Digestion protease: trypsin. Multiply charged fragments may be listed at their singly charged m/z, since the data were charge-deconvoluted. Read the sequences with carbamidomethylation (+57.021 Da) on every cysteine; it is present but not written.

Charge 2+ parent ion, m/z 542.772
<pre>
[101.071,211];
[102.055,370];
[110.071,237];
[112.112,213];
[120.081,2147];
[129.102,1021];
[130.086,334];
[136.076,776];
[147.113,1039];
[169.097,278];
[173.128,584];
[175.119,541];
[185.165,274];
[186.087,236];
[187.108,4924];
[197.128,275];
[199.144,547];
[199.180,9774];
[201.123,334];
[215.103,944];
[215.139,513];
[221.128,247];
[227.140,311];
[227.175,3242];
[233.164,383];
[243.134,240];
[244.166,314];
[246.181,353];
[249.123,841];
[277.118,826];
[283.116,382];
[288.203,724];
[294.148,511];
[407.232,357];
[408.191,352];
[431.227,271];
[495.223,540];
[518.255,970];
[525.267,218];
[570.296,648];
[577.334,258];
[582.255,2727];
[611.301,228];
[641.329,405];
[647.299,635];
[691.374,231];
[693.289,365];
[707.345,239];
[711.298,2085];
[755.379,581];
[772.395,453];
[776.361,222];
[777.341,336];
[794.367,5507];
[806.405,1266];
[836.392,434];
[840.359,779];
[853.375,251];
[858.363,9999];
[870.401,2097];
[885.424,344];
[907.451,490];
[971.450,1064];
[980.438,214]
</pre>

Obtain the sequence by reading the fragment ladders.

The precursor is at m/z 542.772, its charge is 2+, and its neutral mass is 1083.529 Da.

Stepping through the y ions from the C-terminus, beginning from water plus a proton (19.018):
y1 147.113: +128.095 = K
y2 294.148: +147.035 = M(+15.99)
y3 408.191: +114.043 = N
y4 495.223: +87.032 = S
y5 582.255: +87.032 = S
y6 711.298: +129.043 = E
y7 858.363: +147.065 = F
y8 971.450: +113.087 = L/I
Step from the final y ion to the whole peptide (MH+): 113.09 = L/I

The peptide comes out as IIFESSNM(ox)K, calculated mass 1083.527 Da. The masses do not tell L from I, so that choice is not read from the ladders.

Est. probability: 99%
Fragment assignments:
147.113 y1
294.148 y2
408.191 y3
495.223 y4
582.255 y5
711.298 y6
858.363 y7
971.450 y8
227.175 b2
129.102 y1-18
130.086 y1-17
277.118 y2-17
431.227 y4-64
518.255 y5-64
283.116 y5-17^2
647.299 y6-64
693.289 y6-18
794.367 y7-64
840.359 y7-18
907.451 y8-64
199.180 a2
102.055 immonium E
120.081 immonium F